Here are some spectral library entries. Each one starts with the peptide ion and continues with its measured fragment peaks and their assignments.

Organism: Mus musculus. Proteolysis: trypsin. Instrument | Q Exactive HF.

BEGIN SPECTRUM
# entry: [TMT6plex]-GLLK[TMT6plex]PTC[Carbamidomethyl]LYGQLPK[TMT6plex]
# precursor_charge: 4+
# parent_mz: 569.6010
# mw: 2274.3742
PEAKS
(120.081 0.15)
(133.043 0.06) "imm. C(cam)"
(136.076 0.43) "imm. Y"
(185.165 0.05)
(186.088 0.06) "int GQ"
(223.155 0.07)
(230.170 0.65) "tag ion"
(237.168 0.17) "y_2++"
(248.181 0.04)
(329.239 0.05)
(343.254 0.03)
(372.281 0.05) "a_2"
(376.276 0.51) "y_1"
(386.260 0.07)
(400.276 0.08) "b_2"
(421.815 0.05)
(435.311 0.04)
(435.813 0.41) "b_4++"
(472.326 0.04)
(473.329 1.00) "y_2"
(513.360 0.07) "b_3"
(520.865 0.05)
(525.859 0.07) "b_6-H2O++"
(534.863 0.08) "b_6++"
(556.366 0.05) "int K[TMT6plex]PT"
(586.413 0.05) "y_3"
(600.881 0.27)
(614.376 0.04)
(614.878 0.42) "b_7++"
(625.915 0.04)
(626.418 0.08)
(655.435 0.06)
(657.422 0.19)
(671.420 0.17) "b_8++"
(712.492 0.05)
(738.956 0.05)
(752.952 0.07) "b_9++"
(771.495 0.04) "y_5"
(781.463 0.05) "b_10++"
(790.476 0.04)
END SPECTRUM
Chance of being right: 99%

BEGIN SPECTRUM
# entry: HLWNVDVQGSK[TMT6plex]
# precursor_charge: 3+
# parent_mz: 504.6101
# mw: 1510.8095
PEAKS
(120.081 0.21)
(136.076 0.08)
(141.102 0.08)
(158.092 0.07)
(159.092 0.09) "imm. W"
(169.097 0.06)
(175.119 0.27)
(178.134 0.10)
(187.108 0.17)
(212.482 0.12)
(221.128 0.09)
(223.155 0.45) "a_2"
(230.170 1.00) "tag ion"
(251.150 0.62) "b_2"
(253.629 0.07)
(290.161 0.21)
(299.061 0.06)
(301.129 0.08) "int WN"
(303.164 0.10)
(315.692 0.16) "y_4-H2O++"
(376.275 0.82) "y_1"
(377.239 0.09)
(386.259 0.06)
(393.224 0.10)
(419.218 0.16) "b_3-H2O"
(437.229 0.13) "b_3"
(463.307 0.22) "y_2"
(473.328 0.15)
(487.307 0.09)
(489.359 0.07)
(502.319 0.06) "y_3-H2O"
(520.329 0.81) "y_3"
(551.272 0.35) "b_4"
(570.344 0.09)
(581.329 0.10)
(616.350 0.12)
(631.360 0.23) "y_4-NH3"
(648.387 0.15) "y_4"
(650.339 0.09) "b_5"
(765.367 0.23) "b_6"
END SPECTRUM
Chance of being right: 99%

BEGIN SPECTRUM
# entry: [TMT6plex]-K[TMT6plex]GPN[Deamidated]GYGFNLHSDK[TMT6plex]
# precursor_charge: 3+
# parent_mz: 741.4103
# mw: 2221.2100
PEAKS
(120.081 0.07) "imm. F"
(133.043 0.03)
(133.061 0.23)
(136.076 0.09) "imm. Y"
(175.119 0.18)
(176.160 0.12)
(185.056 0.04)
(188.160 0.09)
(199.144 0.09)
(230.170 1.00) "tag ion"
(276.065 0.08)
(280.220 0.07)
(294.217 0.07) "b_1++"
(299.061 0.07)
(308.731 0.04)
(317.193 0.03)
(358.200 0.11) "y_4++"
(367.228 0.09)
(376.275 0.65) "y_1"
(380.259 0.04)
(392.776 0.07)
(428.768 0.86) "b_4++"
(491.302 0.10) "y_2"
(524.813 0.06)
(538.810 0.07) "b_6++"
(559.433 0.04) "a_1"
(567.824 0.03)
(574.365 0.09)
(574.869 0.14)
(578.334 0.46) "y_3"
(587.428 0.11) "b_1"
(627.362 0.09)
(697.878 0.16) "b_9++"
(699.401 0.10)
(701.411 0.04)
(709.983 0.04)
(715.392 0.24) "y_4"
(856.528 0.22) "b_4"
(949.439 0.04)
(1366.692 0.04) "y_10"
END SPECTRUM
Chance of being right: 99%

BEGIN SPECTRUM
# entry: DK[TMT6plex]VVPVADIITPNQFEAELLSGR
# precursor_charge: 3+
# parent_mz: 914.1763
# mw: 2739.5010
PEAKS
(120.081 0.05) "imm. F"
(169.134 0.55) "int VP-CO"
(175.119 0.07) "y_1"
(188.160 0.05)
(197.128 0.34) "int VP"
(201.123 0.06) "int LS"
(212.103 0.16) "int PN"
(215.139 0.06) "int IT"
(230.170 0.44) "tag ion"
(243.109 0.05) "int NQ"
(268.165 0.06) "int PVA"
(319.172 0.08) "y_3"
(340.161 0.17) "int PNQ"
(376.275 0.19)
(383.192 0.66) "int PVAD"
(432.256 0.05) "y_4"
(457.333 0.07) "int K[TMT6plex]V"
(473.292 0.29) "b_2"
(485.286 0.04)
(544.365 0.06) "a_3"
(545.340 0.16) "y_5"
(570.345 0.04)
(572.360 0.64) "b_3"
(643.378 0.04)
(643.435 0.24) "a_4"
(671.429 1.00) "b_4"
(674.383 0.05) "y_6"
(680.095 0.05)
(710.117 0.07)
(745.420 0.20) "y_7"
(831.510 0.05)
(874.463 0.07) "y_8"
(927.359 0.05)
(938.585 0.14) "b_7"
(1021.530 0.06) "y_9"
(1053.614 0.40) "b_8"
(1360.684 0.28) "y_12"
(1417.701 0.07)
(1423.032 0.05)
(1461.734 0.15) "y_13"
END SPECTRUM
Chance of being right: 99%